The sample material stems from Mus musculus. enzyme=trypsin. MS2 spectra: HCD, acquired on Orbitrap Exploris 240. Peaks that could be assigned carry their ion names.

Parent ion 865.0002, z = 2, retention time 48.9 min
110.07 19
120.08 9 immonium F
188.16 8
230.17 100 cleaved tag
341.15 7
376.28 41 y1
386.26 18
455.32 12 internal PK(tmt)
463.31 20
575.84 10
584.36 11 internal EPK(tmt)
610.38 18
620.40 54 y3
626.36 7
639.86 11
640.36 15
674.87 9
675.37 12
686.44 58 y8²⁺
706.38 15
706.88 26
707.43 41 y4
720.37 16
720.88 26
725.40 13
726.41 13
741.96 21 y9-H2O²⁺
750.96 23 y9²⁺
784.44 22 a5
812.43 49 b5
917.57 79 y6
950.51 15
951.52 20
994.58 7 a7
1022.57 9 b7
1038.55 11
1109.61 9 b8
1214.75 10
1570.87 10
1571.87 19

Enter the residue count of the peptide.
The peptide is 11 residues long.

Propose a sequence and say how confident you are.
(ac)-ADEPK(tmt)PISPFK(tmt)
Confidence: 0.99

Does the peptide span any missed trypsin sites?
No, none.

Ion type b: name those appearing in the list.
b5, b7 and b8.